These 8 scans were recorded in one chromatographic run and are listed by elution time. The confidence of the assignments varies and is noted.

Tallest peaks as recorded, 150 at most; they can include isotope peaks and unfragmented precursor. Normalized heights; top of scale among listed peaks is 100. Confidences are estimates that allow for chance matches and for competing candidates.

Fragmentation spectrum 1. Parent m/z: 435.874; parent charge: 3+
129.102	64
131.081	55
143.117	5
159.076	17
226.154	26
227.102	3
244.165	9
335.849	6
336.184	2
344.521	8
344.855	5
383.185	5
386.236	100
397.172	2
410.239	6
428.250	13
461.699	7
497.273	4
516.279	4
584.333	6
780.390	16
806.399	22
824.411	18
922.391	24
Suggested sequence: unknown

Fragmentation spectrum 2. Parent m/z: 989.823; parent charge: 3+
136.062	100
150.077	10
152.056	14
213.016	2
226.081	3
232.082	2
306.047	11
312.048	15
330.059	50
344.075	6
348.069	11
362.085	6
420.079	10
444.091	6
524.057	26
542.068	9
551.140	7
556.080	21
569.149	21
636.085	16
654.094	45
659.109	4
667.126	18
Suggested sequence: unassigned

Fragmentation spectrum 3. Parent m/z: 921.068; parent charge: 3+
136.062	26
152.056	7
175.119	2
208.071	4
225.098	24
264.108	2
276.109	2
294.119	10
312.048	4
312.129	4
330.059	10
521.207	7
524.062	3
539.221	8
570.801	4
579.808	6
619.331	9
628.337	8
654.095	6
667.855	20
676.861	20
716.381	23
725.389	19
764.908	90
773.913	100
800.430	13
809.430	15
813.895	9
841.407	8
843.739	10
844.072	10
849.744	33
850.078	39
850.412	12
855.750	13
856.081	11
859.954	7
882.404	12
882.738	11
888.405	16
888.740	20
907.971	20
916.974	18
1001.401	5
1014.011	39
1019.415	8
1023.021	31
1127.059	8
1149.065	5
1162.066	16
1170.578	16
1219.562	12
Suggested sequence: SHSGTS(+79.97)PDNT(+79.97)APPPPPPRPQPSHSR
Estimated confidence: 30%
Runners-up: SHSGT(+79.97)S(+79.97)PDNTAPPPPPPRPQPSHSR [15%]; SHSGTS(+79.97)PDNTAPPPPPPRPQPS(+79.97)HSR [15%]; SHS(+79.97)GTS(+79.97)PDNTAPPPPPPRPQPSHSR [10%]; none of these [30%]
Same sequence; the site is what is uncertain.
Peak identities for the leading candidate:
175.119  y1
225.098  b2
294.119  b3-H2O
312.129  b3
539.221  b6-H3PO4
570.801  y10-H2O++
579.808  y10++
619.331  y11-H2O++
628.337  y11++
667.855  y12-H2O++
676.861  y12++
716.381  y13-H2O++
725.389  y13++
764.908  y14-H2O++
773.913  y14++
800.430  y15-H2O++
809.430  y15++
888.405  prec-H3PO4+++
888.740  prec-H3PO4+++ isotope
907.971  y17-H3PO4++
1014.011  y19-H3PO4++

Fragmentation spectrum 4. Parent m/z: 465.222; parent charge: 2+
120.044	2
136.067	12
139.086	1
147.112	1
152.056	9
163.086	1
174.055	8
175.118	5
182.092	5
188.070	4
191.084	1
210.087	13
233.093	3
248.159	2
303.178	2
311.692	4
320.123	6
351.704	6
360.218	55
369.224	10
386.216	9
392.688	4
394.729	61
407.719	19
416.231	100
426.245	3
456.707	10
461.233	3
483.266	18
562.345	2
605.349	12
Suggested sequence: T(+79.97)KHPPNR
Estimated confidence: 40%
Runners-up: none of these [60%]
Peak identities:
175.118  y1
386.216  y3
416.231  prec-H3PO4++
456.707  prec-NH3++
483.266  y4

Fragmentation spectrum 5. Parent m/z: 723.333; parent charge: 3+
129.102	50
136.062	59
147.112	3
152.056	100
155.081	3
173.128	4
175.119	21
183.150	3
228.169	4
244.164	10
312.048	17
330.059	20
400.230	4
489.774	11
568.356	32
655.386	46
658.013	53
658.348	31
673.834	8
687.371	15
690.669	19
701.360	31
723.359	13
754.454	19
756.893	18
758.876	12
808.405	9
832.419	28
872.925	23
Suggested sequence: KVEVDGS(+79.97)LS(+79.97)DSHVSPPAKR
Estimated confidence: 70%
Runners-up: KVEVDGSLS(+79.97)DS(+79.97)HVSPPAKR [10%]; KVEVDGS(+79.97)LSDS(+79.97)HVSPPAKR [10%]
Same sequence; the site is what is uncertain.
Protein: ATPase family AAA domain-containing protein 2B (ATAD2B, Q9ULI0)
Protein's organism: Homo sapiens
Peak identities for the leading candidate:
175.119  y1
228.169  b2
489.774  y9++
568.356  y5
655.386  y6
690.669  prec-H3PO4+++
754.454  y7

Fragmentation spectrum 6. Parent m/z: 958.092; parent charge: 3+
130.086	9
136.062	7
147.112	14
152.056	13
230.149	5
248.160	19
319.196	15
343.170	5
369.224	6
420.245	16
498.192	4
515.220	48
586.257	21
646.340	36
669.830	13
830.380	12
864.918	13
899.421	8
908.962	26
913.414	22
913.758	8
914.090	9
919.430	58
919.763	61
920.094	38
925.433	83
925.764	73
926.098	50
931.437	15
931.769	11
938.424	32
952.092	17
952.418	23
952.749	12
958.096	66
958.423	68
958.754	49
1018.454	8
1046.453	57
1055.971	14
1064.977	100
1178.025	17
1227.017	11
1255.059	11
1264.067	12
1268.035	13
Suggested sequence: no confident match

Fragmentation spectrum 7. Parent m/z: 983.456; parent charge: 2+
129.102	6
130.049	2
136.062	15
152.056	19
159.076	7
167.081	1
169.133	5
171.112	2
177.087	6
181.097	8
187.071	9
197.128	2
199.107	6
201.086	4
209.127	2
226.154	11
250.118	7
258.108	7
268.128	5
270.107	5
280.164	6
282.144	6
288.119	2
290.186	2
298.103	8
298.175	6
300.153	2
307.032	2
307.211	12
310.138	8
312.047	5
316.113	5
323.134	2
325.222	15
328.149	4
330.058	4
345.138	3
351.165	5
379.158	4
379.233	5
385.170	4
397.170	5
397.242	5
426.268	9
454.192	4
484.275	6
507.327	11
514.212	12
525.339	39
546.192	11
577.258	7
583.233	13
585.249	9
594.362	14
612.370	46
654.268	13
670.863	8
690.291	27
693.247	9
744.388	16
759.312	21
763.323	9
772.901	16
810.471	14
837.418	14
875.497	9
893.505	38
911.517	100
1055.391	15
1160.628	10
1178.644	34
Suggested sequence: KPVTVSPTTPTS(+79.97)PTEGEAS
Estimated confidence: 90%
Runners-up: KPVTVSPTTPT(+79.97)SPTEGEAS [10%]
Same sequence; the site is what is uncertain.
Calculated monoisotopic mass: 1964.8980 Da
Bonds covered: 9 of 18
Protein: Cytoplasmic dynein 1 light intermediate chain 1 (DYNC1LI1, Q9Y6G9)
Protein's organism: Homo sapiens
Order not shown by the fragments: K1-P2, P7-T8, P10-S12, P13-E17, A18-S19
Peak identities for the leading candidate:
159.076  y2-H2O
169.133  int PV-CO
171.112  int PT-CO
177.087  y2
181.097  int PT-H2O
187.071  int EG
197.128  int PV
199.107  int PT
201.086  int EA
209.127  b2-NH3
226.154  b2
258.108  int GEA
280.164  int PVT-H2O
282.144  int PTT-H2O
288.119  y3-H2O
298.103  int EGE-H2O
298.175  int PVT
300.153  int PTT
307.211  b3-H2O
310.138  int PTE-H2O
316.113  int EGE
325.222  b3
328.149  int PTE
345.138  y4-H2O
385.170  int PTEG
397.242  int PVTV
426.268  b4
484.275  int PVTVS
507.327  b5-H2O
514.212  int PTEGE
525.339  b5
585.249  int PTEGEA
594.362  b6-H2O
612.370  b6
690.291  y7
693.247  int PTS(+79.97)PTE
759.312  y8-H3PO4
810.471  b8
893.505  b9-H2O
911.517  b9
1055.391  y10
1178.644  b12-H3PO4

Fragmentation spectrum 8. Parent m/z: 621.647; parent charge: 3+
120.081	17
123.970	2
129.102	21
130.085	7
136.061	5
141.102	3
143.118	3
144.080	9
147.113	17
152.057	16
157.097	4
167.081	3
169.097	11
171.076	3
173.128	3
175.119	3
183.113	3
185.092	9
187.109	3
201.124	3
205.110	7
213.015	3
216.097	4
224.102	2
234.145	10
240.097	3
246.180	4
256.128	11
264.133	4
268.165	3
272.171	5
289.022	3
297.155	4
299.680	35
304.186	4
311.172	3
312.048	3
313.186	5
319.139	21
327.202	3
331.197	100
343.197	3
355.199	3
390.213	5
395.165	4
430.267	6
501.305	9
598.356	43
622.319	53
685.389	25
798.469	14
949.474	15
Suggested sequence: GGTSQVGS(+79.97)PTLLSPAVPSK
Estimated confidence: 85%
Runners-up: GGTS(+79.97)QVGSPTLLSPAVPSK [10%]; GGTSQVGSPT(+79.97)LLSPAVPSK [5%]
Same sequence; the site is what is uncertain.
Calculated monoisotopic mass: 1861.9187 Da
Bonds covered: 9 of 18
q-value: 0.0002
Protein: Structure-specific endonuclease subunit SLX4 (SLX4, Q8IY92)
Protein's organism: Homo sapiens
Order not shown by the fragments: G1-T3, S4-L11
Peak identities for the leading candidate:
129.102  y1-H2O
130.085  y1-NH3
141.102  int PA-CO
147.113  y1
157.097  y3-H2O++
167.081  int SP-H2O
169.097  int PA
173.128  int LS-CO
183.113  int LS-H2O
185.092  int SP
201.124  int LS
216.097  b3
234.145  y2
256.128  int SPA
268.165  int PAV
299.680  y6++
313.186  y3-H2O
331.197  y3
343.197  y7++
355.199  int SPAV
430.267  y4
501.305  y5
598.356  y6
685.389  y7
798.469  y8

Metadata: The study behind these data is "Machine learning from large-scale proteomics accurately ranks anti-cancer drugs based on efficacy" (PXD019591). Derived from Homo sapiens. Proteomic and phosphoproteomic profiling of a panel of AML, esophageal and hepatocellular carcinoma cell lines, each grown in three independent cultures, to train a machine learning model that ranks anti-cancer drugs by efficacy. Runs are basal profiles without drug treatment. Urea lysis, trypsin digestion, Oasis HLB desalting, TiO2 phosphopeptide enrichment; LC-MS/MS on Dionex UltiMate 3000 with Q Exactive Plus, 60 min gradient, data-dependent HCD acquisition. Experimental condition: material: cancer cell line. Cleavage enzyme: trypsin. What were the spectra measured on? Q Exactive Plus.